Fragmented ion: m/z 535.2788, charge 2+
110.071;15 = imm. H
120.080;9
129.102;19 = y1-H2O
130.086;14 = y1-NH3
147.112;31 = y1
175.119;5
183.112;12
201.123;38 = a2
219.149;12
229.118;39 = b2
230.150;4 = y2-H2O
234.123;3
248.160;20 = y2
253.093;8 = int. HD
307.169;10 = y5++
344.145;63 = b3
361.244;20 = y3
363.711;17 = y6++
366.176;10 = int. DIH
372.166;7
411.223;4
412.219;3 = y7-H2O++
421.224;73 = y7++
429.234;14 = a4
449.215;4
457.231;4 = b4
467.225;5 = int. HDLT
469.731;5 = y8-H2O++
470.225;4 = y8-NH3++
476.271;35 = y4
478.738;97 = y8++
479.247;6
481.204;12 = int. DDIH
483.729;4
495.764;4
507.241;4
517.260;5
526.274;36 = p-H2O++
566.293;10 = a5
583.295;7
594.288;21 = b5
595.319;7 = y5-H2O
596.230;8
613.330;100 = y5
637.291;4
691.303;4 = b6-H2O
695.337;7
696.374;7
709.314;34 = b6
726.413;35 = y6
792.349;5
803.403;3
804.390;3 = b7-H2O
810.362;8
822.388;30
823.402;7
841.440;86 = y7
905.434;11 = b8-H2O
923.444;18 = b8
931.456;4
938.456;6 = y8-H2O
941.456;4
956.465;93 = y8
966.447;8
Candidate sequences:
1) LDDIHDLTK, 99%
Modifications: none; Theoretical neutral mass: 1068.5451 Da; Neutral mass: 1068.543 Da; Residues whose order the peaks leave open: none

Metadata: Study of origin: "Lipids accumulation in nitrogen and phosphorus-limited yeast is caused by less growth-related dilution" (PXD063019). The study's record names Yarrowia lipolytica and Rhodotorula toruloides. Digested with trypsin. Which fragmentation method? HCD.